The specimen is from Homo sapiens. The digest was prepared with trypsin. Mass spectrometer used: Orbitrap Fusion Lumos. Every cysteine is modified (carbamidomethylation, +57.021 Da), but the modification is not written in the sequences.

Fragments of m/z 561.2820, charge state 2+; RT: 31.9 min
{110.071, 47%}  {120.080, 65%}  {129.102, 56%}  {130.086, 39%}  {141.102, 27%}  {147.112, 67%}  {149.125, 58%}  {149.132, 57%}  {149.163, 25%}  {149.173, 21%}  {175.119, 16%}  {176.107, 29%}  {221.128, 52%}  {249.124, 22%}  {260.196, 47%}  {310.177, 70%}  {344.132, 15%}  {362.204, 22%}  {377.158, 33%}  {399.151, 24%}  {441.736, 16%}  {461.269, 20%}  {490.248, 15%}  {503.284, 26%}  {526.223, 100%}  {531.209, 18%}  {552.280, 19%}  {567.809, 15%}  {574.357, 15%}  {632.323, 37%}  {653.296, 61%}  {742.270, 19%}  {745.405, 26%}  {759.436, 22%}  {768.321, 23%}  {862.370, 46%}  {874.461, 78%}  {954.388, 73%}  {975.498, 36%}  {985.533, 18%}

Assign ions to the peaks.
147.11 y1, 129.10 y1-H2O, 260.20 y2, 110.07 immonium H, 862.37 b7, 130.09 y1-NH3, 632.32 y5, 377.16 b3, 503.28 y4, 745.41 y6, 552.28 p-H2O²⁺, 441.74 y7²⁺, 490.25 b4

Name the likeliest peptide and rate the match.
(pyro)-QQHLENELK
Certainty: very high

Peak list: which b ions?
b3, b4 and b7.

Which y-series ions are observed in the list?
y1, y2, y4, y5, y6 and y7.